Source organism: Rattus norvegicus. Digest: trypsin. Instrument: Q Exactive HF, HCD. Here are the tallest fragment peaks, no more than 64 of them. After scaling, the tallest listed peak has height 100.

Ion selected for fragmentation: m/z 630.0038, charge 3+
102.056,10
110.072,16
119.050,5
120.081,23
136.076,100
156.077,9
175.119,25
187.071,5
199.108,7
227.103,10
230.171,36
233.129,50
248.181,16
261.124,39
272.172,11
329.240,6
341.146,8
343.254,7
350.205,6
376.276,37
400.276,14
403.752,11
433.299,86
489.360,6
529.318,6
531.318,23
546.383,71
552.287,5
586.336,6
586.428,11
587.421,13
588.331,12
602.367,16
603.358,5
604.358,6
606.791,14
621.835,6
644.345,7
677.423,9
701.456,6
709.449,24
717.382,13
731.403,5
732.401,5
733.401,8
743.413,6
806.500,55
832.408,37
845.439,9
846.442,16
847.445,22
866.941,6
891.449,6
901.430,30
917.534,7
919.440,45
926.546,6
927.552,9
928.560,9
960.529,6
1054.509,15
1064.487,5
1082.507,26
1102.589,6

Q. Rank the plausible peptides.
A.
* (tmt)-GIMGEDSYPYIGK(tmt) | 99%

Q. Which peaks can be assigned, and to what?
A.
mz,ion
136.076,Imm-Y
433.299,y2
546.383,y3
806.500,y5
233.129,internal YP-CO
919.440,b7
261.124,internal YP
376.276,y1
832.408,b6
230.171,tag ion
901.430,b7-H2O
1082.507,b8
709.449,y4
531.318,b3
1054.509,a8
400.276,b2
717.382,b5
403.752,y5 2+
102.056,Imm-E
891.449,a7
1064.487,b8-H2O
187.071,internal GE

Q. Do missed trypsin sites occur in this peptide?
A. No missed cleavages.

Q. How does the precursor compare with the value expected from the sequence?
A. The calculated m/z comes out at 630.0024, for an error of +2.2 ppm.

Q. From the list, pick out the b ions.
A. b2, b3, b5, b6, b7 and b8.

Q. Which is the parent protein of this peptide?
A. Pro-cathepsin H (Ctsh, P00786), residues 196 to 208.